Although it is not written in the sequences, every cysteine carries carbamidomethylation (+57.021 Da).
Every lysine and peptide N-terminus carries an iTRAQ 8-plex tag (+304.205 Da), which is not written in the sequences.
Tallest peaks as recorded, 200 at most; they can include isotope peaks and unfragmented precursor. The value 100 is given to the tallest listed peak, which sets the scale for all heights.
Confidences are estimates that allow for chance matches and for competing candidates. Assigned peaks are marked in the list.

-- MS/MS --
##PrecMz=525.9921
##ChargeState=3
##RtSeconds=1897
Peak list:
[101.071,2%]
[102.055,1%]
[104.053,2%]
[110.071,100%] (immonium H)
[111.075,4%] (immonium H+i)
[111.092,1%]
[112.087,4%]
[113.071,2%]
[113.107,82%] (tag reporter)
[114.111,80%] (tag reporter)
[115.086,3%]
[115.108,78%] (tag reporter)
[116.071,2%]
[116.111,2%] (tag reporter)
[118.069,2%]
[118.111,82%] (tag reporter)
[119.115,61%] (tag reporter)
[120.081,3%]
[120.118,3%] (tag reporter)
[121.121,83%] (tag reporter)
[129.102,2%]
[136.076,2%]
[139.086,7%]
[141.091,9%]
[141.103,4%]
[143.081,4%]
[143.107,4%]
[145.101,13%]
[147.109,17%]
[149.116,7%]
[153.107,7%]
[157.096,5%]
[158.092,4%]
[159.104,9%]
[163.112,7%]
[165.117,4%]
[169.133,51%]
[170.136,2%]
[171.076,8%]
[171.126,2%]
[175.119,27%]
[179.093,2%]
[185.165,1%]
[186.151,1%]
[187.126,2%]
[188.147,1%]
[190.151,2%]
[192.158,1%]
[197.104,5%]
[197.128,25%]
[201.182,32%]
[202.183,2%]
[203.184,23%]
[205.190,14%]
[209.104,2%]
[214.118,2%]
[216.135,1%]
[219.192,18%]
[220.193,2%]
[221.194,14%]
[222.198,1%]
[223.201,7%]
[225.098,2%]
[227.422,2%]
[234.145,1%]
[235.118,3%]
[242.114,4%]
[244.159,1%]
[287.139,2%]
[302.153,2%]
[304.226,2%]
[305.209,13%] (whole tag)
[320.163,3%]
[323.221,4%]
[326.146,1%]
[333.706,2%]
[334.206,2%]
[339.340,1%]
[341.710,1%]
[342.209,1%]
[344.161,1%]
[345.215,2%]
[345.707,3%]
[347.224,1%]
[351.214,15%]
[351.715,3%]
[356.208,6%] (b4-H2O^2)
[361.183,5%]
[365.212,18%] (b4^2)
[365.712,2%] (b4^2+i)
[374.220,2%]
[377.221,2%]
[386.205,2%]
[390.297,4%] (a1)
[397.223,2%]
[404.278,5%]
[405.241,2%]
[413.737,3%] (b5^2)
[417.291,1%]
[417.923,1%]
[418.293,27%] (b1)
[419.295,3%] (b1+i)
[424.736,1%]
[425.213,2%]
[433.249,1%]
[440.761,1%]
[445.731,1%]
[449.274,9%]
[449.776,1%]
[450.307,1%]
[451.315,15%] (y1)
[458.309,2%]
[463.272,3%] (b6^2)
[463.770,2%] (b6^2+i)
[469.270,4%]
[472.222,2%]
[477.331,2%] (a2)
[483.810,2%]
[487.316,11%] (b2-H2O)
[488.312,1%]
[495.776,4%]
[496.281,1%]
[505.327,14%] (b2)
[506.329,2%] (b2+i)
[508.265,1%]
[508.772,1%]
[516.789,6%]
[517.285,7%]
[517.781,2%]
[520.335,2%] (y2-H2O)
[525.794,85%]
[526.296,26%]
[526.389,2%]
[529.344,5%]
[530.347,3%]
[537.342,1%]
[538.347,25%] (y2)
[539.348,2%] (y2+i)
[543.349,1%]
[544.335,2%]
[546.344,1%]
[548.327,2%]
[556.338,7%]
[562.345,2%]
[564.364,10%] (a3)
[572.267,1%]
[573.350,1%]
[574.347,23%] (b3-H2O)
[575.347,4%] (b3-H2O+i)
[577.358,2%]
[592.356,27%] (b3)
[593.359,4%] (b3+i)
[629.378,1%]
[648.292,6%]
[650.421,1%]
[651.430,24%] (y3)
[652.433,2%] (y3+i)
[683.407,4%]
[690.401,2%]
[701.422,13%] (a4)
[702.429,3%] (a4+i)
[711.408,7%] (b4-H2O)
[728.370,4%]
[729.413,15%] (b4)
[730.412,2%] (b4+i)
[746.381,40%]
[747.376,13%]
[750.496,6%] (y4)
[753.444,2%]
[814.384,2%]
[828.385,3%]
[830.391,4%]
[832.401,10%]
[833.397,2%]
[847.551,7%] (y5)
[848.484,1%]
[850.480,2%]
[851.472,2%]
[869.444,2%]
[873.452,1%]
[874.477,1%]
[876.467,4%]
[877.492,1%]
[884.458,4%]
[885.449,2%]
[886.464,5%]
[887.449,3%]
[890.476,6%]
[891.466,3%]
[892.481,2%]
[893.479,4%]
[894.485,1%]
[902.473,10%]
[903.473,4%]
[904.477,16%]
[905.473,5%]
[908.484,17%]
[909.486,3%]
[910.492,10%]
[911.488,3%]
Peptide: LSSHPVLSK (confident, 99%)
Modified residues: only the fixed ones | Molecular formula: C57[13C]14H122N18[15N]2O19 | Precursor error: -3.9 ppm | Intensity explained: 50% | Backbone bonds with an ion: 8 of 8 | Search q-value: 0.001 | Order not fixed by the main ion series: none

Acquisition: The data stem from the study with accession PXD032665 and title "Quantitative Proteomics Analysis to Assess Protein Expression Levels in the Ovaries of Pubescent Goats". Origin (species): Capra hircus. Conditions of this sample: strain: Anhui white goat; material: ovary; itraq mix: prepubertal and pubertal ovaries. The proteins were cleaved with trypsin. The spectra were recorded on Q Exactive HF.